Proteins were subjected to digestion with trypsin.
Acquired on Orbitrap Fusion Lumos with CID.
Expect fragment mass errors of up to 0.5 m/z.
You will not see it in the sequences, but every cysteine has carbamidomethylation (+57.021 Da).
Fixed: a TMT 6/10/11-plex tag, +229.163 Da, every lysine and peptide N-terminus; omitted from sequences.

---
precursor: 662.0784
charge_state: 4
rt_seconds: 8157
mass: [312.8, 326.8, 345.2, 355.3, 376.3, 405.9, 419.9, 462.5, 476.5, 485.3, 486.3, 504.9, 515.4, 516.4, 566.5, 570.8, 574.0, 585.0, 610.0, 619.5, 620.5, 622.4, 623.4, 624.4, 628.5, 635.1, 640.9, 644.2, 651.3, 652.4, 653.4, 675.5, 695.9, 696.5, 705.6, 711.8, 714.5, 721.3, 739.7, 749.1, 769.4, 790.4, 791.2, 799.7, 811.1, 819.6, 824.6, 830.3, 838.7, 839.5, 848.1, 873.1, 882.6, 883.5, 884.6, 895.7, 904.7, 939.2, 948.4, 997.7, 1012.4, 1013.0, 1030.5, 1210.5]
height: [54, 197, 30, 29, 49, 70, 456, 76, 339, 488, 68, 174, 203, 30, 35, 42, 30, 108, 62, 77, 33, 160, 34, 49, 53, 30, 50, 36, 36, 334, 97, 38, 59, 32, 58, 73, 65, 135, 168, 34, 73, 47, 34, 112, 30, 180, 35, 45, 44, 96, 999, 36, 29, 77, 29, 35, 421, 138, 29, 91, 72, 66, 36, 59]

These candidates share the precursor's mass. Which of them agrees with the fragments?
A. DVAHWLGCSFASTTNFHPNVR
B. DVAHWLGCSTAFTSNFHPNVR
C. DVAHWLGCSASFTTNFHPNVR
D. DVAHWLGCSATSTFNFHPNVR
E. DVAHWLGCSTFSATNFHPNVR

The answer is DVAHWLGCSATSTFNFHPNVR, option D. Matched fragment ions of the b and y series: 25 for A, 27 for B, 25 for C, 29 for D and 25 for E.

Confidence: confident
Fragment ions: b4^2+ at 326.8, b1 at 345.2, b5^2+ at 419.9, b6^2+ at 476.5, y4 at 485.3, y4 13C at 486.3, b7^2+ at 504.9, b3 at 515.4, b3 13C at 516.4, b8^2+ at 585.0, y10^2+ at 610.0, y5 at 622.4, y5 13C at 623.4, b4 at 652.4, b4 13C at 653.4, y12^2+ at 695.9, b11^2+ at 714.5, b17^3+ at 721.3, y13^2+ at 739.7, y6 at 769.4, b13-18^2+ at 799.7, y14^2+ at 819.6, y15^2+ at 848.1, y7 at 883.5, y7 13C at 884.6, y16^2+ at 904.7, b15^2+ at 939.2, y17^2+ at 997.7, y8 at 1030.5